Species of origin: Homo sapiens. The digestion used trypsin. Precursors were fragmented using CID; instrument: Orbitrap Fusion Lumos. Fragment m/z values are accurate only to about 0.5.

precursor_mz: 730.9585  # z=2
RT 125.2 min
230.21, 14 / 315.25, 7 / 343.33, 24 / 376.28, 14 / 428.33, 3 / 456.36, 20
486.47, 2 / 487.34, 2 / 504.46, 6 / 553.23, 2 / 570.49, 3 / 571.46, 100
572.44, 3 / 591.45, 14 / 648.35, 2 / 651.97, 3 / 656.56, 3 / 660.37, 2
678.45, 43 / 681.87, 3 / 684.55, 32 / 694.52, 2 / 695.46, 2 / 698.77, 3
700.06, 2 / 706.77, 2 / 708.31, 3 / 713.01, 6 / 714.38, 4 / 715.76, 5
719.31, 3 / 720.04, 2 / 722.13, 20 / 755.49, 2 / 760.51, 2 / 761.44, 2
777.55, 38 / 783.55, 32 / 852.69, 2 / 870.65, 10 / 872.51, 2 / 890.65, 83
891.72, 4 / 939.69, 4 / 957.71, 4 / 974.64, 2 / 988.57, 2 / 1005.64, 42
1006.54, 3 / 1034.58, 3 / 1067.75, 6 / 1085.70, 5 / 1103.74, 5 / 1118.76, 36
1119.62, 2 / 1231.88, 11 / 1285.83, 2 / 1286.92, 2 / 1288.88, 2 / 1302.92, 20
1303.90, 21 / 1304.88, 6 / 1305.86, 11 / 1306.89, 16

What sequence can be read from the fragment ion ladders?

Precursor record: m/z 730.9585 | charge 2+ | neutral mass 1459.902 Da.

We read the y series from the C-terminus, starting from water plus a proton (19.018):
y1 376.28: +357.26 = K(+229.16)
y2 504.46: +128.18 = Q
y3 591.45: +86.99 = S
y4 678.45: +87.00 = S
y5 777.55: +99.10 = V
y6 890.65: +113.10 = L/I
y7 1005.64: +114.99 = D
y8 1118.76: +113.12 = L/I
From the final y ion to the whole peptide (MH+): 342.15 = L/I with the terminal +229.16

Start at 1.007 (a proton) and follow the b series from the N-terminus:
b1 343.33: +342.32 = L/I with the terminal +229.16
b2 456.36: +113.03 = L/I
b3 571.46: +115.10 = D
b4 684.55: +113.09 = L/I
b5 783.55: +99.00 = V
b6 870.65: +87.10 = S
b7 957.71: +87.06 = S
b8 1085.70: +127.99 = Q
From the end of the b ladder to the whole peptide (MH+, less water): 357.20 = K(+229.16)

The matched peptide reads (tmt)-LIDIVSSQK(tmt) and has a calculated mass of 1459.902 Da. The masses do not tell L from I, so that choice is not read from the ladders.

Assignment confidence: confident, 99%
Ions assigned: 315.25 -> a1+; 343.33 -> b1+; 376.28 -> y1+; 428.33 -> a2+; 456.36 -> b2+; 486.47 -> y2-H2O+; 487.34 -> y2-NH3+; 504.46 -> y2+; 571.46 -> b3+; 572.44 -> b3+ isotope; 591.45 -> y3+; 656.56 -> a4+; 660.37 -> y4-H2O+; 678.45 -> y4+; 684.55 -> b4+; 722.13 -> parent-H2O++; 760.51 -> y5-NH3+; 777.55 -> y5+; 783.55 -> b5+; 852.69 -> b6-H2O+; 870.65 -> b6+; 890.65 -> y6+; 891.72 -> y6+ isotope; 939.69 -> b7-H2O+; 957.71 -> b7+; 988.57 -> y7-NH3+; 1005.64 -> y7+; 1006.54 -> y7+ isotope; 1067.75 -> b8-H2O+; 1085.70 -> b8+; 1118.76 -> y8+; 1119.62 -> y8+ isotope